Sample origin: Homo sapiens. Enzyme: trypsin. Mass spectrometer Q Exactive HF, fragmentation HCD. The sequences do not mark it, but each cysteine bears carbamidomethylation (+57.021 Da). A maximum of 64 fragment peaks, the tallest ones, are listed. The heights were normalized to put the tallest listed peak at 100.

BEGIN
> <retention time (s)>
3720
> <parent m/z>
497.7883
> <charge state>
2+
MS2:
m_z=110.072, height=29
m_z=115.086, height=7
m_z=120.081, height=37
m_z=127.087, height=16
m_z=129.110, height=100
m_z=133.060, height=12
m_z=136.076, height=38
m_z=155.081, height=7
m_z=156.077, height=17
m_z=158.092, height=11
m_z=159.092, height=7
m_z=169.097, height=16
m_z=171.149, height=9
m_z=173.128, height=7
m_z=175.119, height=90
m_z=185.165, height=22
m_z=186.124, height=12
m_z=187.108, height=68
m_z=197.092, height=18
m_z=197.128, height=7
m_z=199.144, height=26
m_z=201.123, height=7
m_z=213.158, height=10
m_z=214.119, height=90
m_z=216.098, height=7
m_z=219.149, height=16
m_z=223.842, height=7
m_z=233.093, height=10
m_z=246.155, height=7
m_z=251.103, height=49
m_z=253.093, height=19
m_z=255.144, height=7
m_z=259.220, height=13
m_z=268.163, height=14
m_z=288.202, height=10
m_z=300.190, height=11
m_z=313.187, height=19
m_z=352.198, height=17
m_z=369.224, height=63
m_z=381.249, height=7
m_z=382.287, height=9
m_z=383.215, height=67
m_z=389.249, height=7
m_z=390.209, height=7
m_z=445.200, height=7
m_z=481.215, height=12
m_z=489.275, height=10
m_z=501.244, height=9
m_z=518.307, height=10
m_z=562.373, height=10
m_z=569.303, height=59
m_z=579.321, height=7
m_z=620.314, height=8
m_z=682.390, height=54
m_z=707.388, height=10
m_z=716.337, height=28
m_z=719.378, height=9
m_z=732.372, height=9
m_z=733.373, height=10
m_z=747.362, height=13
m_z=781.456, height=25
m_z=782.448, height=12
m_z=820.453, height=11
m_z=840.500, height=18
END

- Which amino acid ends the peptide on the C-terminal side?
  Arginine, written R.

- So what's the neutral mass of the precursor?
  993.562 Da [(m/z − 1.00728) × 2].

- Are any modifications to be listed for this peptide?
  No modification to report.

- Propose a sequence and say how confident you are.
  VNVLAEPPR, probability 99%

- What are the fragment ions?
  [(158.092, "y1-NH3"), (175.119, "y1"), (186.124, "a2"), (197.092, "b2-NH3"), (214.119, "b2"), (255.144, "y2-NH3"), (313.187, "b3"), (352.198, "y3-NH3"), (369.224, "y3"), (489.275, "parent-NH3 2+"), (569.303, "y5"), (682.390, "y6"), (781.456, "y7"), (820.453, "b8")]

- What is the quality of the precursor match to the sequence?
  Taking 497.7876 as the calculated m/z, the error equals +1.3 ppm.

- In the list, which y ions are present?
  y1, y3, y5, y6 and y7.